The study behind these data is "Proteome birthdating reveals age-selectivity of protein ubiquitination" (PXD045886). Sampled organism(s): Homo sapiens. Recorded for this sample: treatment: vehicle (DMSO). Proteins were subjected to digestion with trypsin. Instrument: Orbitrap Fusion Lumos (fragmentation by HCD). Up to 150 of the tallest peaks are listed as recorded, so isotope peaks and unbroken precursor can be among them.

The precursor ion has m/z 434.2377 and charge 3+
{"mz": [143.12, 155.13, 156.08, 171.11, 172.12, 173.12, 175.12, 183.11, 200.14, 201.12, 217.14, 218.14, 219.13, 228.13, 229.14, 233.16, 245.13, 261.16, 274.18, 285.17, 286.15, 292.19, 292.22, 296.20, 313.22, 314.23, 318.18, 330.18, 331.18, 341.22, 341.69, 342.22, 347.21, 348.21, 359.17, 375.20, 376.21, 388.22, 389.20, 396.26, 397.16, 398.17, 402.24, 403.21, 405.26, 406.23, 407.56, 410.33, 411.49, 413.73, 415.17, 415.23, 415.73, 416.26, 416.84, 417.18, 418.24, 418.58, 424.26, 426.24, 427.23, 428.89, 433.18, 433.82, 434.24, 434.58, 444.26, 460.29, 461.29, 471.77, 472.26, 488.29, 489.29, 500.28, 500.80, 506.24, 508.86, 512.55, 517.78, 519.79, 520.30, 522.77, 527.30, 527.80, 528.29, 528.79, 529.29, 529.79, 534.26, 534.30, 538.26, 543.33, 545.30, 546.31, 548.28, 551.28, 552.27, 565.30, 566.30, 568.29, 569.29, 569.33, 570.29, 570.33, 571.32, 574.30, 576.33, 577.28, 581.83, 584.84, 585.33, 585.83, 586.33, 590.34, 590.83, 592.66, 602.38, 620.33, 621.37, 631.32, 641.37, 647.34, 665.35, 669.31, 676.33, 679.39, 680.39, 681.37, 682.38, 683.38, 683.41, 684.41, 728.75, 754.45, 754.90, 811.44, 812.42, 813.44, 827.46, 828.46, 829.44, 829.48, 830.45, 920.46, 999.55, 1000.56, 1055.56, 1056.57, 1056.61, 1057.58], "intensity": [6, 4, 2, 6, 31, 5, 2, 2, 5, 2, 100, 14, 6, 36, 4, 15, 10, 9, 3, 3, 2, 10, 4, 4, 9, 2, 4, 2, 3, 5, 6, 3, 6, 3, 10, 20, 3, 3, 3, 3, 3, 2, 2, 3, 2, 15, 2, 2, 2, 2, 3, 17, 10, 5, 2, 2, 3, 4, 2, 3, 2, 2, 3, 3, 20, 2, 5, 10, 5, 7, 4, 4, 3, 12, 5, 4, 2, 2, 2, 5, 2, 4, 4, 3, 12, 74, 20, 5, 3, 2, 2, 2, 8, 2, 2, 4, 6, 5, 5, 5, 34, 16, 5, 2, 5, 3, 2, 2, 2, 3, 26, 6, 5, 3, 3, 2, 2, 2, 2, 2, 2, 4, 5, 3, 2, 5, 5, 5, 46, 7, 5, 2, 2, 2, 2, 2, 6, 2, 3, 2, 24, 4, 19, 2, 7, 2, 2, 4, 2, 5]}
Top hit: MIGGLFIYNHK(+8.01)
Match probability: 99%
Alternative assignments: nothing close
Chemical formula: C55[13C]6H93N13[15N]2O14S
Calculated monoisotopic mass: 1299.6889 Da
Mass error: +1.8 ppm
Cleavages seen: 10 of 10
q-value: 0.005
Protein match: AP-2 complex subunit mu (AP2M1, Q96CW1)
Stretches of unproven order: none
Identified fragments:
y_1 155.13
y_2 292.19
y_3 406.23
y_4 569.29
y_5 682.38
y_5^2 341.69
y_6 829.44
y_6^2 415.23
y_7^2 471.77
y_8 999.55
y_8^2 500.28
y_9 1056.57
y_9^2 528.79
y_10^2 585.33
b_2 245.13
b_4 359.17
b_5 472.26
y_2-H2O 274.18
y_3-H2O 388.22
y_3-NH3 389.20
y_4-H2O 551.28
y_4-NH3 552.27
y_5-NH3 665.35
y_6-NH3 812.42
a_2 217.14
a_4 331.18
a_5 444.26
int. IG-CO 143.12
int. IG 171.11
int. IGG 228.13
int. LF-CO 233.16
int. LF 261.16
int. GLF 318.18
int. IGGL 341.22
int. GGLF 375.20
int. YNH 415.17
int. FIYN 538.26
a_2 M+1 218.14
int. IGG M+1 229.14
int. GGLF M+1 376.21
y_6^2 M+1 415.73
y_9^2 M+1 529.29
y_9^2 M+2 529.79
y_4 M+1 570.29
y_10^2 M+1 585.83
y_10^2 M+2 586.33
y_5 M+1 683.38
y_6 M+1 830.45
y_8 M+1 1000.56
y_9 M+1 1057.58